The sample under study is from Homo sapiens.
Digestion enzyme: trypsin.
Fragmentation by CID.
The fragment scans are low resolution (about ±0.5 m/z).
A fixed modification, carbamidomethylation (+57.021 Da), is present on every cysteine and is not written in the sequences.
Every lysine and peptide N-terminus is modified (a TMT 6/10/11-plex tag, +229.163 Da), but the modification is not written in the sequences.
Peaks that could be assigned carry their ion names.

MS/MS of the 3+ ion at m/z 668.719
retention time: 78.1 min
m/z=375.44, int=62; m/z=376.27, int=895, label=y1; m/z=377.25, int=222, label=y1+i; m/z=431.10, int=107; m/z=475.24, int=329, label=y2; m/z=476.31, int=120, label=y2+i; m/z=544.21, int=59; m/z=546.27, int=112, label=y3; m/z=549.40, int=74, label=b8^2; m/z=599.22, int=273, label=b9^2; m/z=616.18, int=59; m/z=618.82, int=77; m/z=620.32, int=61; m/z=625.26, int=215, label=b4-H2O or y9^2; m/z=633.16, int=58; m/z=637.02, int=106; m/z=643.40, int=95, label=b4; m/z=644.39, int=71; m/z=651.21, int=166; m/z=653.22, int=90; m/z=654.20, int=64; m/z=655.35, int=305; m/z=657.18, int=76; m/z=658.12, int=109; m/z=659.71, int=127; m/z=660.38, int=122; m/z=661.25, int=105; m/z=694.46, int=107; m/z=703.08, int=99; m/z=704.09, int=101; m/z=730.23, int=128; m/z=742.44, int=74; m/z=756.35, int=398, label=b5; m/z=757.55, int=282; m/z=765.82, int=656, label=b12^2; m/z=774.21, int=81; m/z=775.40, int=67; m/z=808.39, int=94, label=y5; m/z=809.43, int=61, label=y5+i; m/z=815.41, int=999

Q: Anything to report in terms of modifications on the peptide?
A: Nope.

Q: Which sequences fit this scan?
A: QATLIPDEVFDAVK, probability 0.99

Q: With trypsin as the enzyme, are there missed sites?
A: No.

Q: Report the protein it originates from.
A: Leucine-rich repeat-containing protein 40 (LRRC40, Q9H9A6), residues 410 to 423.

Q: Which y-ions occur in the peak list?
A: y1, y2, y3 and y5.